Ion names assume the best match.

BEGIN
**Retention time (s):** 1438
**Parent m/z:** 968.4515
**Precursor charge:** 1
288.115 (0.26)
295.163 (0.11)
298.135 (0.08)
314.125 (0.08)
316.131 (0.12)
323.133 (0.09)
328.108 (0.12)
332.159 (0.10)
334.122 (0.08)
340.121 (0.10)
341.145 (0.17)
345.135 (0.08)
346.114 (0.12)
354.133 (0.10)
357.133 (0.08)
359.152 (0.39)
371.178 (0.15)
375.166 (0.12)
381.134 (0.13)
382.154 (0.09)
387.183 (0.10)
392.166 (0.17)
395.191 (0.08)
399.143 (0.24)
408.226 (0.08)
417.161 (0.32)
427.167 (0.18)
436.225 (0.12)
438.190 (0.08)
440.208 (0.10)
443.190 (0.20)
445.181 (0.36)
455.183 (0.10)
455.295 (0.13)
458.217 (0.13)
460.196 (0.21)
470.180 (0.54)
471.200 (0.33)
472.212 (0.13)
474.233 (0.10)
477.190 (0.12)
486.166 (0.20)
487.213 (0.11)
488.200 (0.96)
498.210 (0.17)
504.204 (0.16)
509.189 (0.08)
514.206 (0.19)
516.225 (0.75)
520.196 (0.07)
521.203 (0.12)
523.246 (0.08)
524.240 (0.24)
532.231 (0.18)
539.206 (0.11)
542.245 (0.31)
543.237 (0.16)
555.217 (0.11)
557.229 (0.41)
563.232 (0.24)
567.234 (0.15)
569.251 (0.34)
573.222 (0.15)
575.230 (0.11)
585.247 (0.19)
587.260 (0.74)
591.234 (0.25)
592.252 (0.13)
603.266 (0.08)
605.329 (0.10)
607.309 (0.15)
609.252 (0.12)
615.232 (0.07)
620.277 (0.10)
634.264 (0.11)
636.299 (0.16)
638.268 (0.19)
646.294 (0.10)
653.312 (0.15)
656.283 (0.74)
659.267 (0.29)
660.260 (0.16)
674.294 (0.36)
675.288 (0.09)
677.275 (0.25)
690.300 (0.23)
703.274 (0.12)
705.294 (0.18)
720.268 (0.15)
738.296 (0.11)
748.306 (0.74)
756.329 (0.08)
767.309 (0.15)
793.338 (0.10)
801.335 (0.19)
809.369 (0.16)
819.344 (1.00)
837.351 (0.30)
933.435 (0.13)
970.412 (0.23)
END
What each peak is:
819.344  b8-H2O
516.225  b5
587.260  b6
656.283  b7-H2O
359.152  int(SEAA)
674.294  b7
445.181  b4
569.251  b6-H2O
417.161  int(ESEA)
837.351  b8
288.115  int(SEA)
498.210  b5-H2O
809.369  a8
653.312  y6
295.163  y2
646.294  a7
675.288  b7 iso1
Peptide candidates:
1) VESEAASYL (weak, 50%)
2) DLDTAASYL (weak, 45%)
Precursor neutral mass: 967.444 Da

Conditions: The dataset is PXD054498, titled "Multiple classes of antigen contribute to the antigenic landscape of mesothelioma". Sample species: Homo sapiens. Sample details: material: pleural effusion cells; clinical group: epithelioid malignant pleural mesothelioma; extract: HLA class I peptides (W6/32 immunoprecipitation). Proteolytic digestion was not part of the sample preparation. MS used: Bruker Daltonics timsTOF series.